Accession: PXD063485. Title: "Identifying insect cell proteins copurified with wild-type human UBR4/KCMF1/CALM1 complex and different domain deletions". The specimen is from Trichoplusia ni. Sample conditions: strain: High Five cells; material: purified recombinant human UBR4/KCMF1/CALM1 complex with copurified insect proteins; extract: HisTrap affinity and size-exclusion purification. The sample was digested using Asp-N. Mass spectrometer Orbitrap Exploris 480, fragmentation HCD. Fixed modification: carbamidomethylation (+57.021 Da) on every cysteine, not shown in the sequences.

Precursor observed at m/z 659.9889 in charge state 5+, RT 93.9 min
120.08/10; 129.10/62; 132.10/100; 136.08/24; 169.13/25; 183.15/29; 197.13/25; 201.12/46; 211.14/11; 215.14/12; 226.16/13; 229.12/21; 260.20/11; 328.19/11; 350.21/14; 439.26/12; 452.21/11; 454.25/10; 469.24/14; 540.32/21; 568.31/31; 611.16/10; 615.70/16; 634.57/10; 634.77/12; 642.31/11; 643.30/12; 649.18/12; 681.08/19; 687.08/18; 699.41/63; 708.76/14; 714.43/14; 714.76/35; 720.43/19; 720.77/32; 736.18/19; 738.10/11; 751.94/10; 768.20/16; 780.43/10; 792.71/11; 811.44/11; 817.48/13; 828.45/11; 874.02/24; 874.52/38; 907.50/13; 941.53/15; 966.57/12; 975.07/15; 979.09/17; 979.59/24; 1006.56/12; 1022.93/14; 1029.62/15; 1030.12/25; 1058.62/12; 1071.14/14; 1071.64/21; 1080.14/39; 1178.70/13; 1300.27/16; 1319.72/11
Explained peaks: 132.10 y1, 699.41 y6, 201.12 a2, 1080.14 b19^2, 874.52 b15^2 isotope, 720.77 b19^3 isotope, 568.31 internal PKENV, 1030.12 b18^2 isotope, 874.02 b15^2, 979.59 b17^2 isotope, 1071.64 b19-NH3^2, 229.12 b2, 720.43 b19^3, 979.09 b17^2, 1029.62 b18^2, 941.53 y8, 469.24 internal PKEN, 1071.14 b19-H2O^2, 350.21 y6^2, 817.48 b14^2, 439.26 internal PVLE, 328.19 b3, 828.45 y7, 751.94 b13-H2O^2
Proposed sequence: DIVEKPKKEEPVKLLPITTPVLEPKENVL, 0.90
Modifications: none
Elemental formula: C152H259N35O45
Share of listed intensity explained: 49%
Bonds covered: 11 of 28
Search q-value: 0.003
Protein match: AT-rich interactive domain-containing protein 4A isoform X2 (LOC113504862, A0A7E5WQX1)
Protein positions: 1149-1177
Precursor neutral mass: 3294.908 Da
Peptide ends: one end was not made by the enzyme
Order taken from the database: D1-I2, E4-L14, P16-I17, P20-V21, P24-V28